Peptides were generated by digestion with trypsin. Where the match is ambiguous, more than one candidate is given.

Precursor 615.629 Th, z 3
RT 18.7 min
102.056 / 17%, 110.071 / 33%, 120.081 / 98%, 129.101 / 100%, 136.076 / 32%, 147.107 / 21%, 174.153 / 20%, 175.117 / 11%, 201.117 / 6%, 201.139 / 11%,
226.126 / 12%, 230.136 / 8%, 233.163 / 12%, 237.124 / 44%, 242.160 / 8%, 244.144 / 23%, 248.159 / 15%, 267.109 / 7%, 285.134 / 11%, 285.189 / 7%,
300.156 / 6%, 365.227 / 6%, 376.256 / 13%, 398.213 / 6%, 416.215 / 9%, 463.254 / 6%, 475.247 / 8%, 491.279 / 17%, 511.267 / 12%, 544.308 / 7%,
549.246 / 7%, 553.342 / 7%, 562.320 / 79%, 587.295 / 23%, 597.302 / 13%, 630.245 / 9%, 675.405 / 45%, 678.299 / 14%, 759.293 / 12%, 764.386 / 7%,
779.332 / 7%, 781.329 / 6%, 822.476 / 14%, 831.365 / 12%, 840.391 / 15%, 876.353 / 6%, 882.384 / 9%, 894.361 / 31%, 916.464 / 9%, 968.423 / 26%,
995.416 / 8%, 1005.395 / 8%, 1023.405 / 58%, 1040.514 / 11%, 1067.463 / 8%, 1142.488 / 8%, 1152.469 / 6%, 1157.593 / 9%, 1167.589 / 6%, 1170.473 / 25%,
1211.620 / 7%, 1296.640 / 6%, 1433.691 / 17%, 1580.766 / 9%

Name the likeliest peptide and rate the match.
{"TYFHETDEFIADKTK": "99%"}

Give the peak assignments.
Imm-E	102.06
Imm-H	110.07
Imm-F	120.08
y_1-H2O	129.10
Imm-Y	136.08
a_2	237.12
y_2	248.16
internal HE	267.11
internal FH	285.13
internal IAD	300.16
y_3	376.26
internal ADKT	416.22
y_4	491.28
y_5-H2O	544.31
b_4	549.25
y_5	562.32
y_6	675.41
b_6	779.33
y_7	822.48
b_7-H2O	876.35
b_7	894.36
a_8	995.42
b_8-H2O	1005.40
b_8	1023.41
b_9-H2O	1152.47
y_10	1167.59
b_9	1170.47
y_11	1296.64
y_12	1433.69
y_13	1580.77

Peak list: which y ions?
y2, y3, y4, y5, y6, y7, y10, y11, y12 and y13.